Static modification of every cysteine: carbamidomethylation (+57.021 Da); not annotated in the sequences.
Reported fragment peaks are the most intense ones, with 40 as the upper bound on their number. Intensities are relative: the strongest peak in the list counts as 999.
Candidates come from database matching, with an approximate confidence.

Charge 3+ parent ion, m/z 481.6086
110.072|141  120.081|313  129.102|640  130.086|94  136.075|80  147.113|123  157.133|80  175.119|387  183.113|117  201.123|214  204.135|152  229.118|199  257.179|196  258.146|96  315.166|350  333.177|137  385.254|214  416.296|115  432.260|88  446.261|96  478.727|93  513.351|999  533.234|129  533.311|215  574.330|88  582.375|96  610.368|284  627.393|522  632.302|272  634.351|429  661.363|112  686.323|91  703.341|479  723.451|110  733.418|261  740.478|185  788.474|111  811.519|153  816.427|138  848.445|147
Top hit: KGEW[+31.9898]VALNPLRK, probable
Calculated monoisotopic mass: 1441.8041 Da
Mass error: -0.1 ppm
Bonds covered: 8 of 11
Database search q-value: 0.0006
From protein: Complement factor H (CFH, P08603)
Residues: 68-79
Precursor neutral mass: 1441.804 Da
Peak annotations:
129.10,y1-H2O+
130.09,y1-NH3+
147.11,y1+
257.18,y4++
315.17,b3+
416.30,y3+
513.35,y4+
533.23,b4+
610.37,y5-NH3+
627.39,y5+
632.30,b5+
703.34,b6+
723.45,y6-NH3+
740.48,y6+
811.52,y7+
816.43,b7+

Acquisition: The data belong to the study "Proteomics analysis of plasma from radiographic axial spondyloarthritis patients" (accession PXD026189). The biological source of the sample is Homo sapiens. Sample details: material: depleted plasma; treatment: adalimumab; clinical group: axial spondyloarthritis, responder. enzyme=trypsin. Data acquired on Q Exactive HF.